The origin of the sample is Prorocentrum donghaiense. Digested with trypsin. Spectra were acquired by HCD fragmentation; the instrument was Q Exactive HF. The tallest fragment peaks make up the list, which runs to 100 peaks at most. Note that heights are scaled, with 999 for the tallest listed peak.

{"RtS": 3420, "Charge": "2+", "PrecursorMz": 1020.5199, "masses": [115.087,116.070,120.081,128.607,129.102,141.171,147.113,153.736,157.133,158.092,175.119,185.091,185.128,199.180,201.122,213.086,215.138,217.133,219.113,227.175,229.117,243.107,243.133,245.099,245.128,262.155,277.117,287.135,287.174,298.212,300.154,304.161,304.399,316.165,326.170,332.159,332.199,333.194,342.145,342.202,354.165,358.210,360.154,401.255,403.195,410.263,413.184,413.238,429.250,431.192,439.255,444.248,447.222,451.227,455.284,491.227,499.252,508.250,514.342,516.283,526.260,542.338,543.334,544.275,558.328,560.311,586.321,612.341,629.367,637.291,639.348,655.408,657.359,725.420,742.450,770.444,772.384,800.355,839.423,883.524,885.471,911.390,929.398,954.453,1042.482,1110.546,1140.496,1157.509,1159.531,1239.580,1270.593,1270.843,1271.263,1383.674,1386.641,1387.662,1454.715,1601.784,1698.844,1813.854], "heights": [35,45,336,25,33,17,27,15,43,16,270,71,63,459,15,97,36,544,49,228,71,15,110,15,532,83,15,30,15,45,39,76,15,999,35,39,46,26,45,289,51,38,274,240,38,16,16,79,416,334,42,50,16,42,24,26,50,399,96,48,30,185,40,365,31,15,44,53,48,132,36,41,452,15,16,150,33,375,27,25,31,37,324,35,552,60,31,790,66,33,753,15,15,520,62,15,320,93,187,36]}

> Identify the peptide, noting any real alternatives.
LLDPFALLDLEYEGFER, very high

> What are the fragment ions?
  316.165 internal-PFA
  1157.509 y9
  1270.593 y10
  1042.482 y8
  217.133 internal-PF-CO
  245.128 internal-PF
  1383.674 y11
  199.180 a2
  657.359 b6
  429.250 internal-PFAL
  508.250 y4
  800.355 y6
  120.081 imm F
  431.192 internal-DPFA
  929.398 y7
  1454.715 y12
  342.202 b3
  360.154 internal-DPF
  175.119 y1
  227.175 b2
  1698.844 y14
  770.444 b7
  637.291 y5
  243.133 internal-LE
  213.086 internal-DP
  1601.784 y13
  413.238 internal-ALLD
  304.161 y2
  229.117 internal-LD
  185.091 internal-DP-CO
  185.128 internal-AL
  219.113 internal-FA
  629.367 a6
  332.199 internal-FAL
  298.212 internal-ALL
  586.321 b5
  157.133 internal-AL-CO
  451.227 y3
  439.255 b4
  911.390 y7-H2O
  639.348 b6-H2O
  1813.854 y15
  215.138 internal-LE-CO
  326.170 internal-LDP
  558.328 a5
  287.135 y2-NH3
  491.227 y4-NH3
  883.524 b8
  455.284 internal-LLDL
  742.450 a7
  158.092 y1-NH3
  277.117 internal-FE
  201.122 internal-LD-CO

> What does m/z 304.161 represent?
What appears at m/z 304.161 is y2, namely the last 2 residues (ER), charge 1+.

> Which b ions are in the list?
b2, b3, b4, b5, b6, b7 and b8.

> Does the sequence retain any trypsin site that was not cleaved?
Count: 0.

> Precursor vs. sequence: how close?
m/z calculated: 1020.5199. Resulting error: 0.0 ppm.